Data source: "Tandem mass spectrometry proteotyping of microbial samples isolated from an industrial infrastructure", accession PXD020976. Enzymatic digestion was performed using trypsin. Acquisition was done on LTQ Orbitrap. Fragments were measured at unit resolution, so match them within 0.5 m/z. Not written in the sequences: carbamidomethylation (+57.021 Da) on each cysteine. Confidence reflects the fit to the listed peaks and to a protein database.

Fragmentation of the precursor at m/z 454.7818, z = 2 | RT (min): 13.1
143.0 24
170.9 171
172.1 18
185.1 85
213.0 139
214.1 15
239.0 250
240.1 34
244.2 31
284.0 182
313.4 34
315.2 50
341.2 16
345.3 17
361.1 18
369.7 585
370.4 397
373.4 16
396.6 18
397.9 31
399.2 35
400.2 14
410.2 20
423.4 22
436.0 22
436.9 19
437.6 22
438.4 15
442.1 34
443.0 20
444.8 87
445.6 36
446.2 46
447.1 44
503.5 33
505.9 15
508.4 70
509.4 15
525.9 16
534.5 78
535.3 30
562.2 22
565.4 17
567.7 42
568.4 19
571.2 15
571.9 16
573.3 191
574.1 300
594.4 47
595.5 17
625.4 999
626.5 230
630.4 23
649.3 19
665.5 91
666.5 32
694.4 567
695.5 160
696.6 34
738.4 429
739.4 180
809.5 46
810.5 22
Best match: VALPNVAPK
Match confidence: firm
Explained intensity: 50%
Bonds covered: 5 of 8
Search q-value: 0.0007
Neutral mass: 907.549 Da
Ion assignments:
143.0,a2
170.9,b2
244.2,y2
284.0,b3
313.4,y6++
315.2,y3
369.7,y7++
594.4,b6
595.5,b6 iso1
625.4,y6
626.5,y6 iso1
665.5,b7
666.5,b7 iso1
738.4,y7
739.4,y7 iso1
809.5,y8
810.5,y8 iso1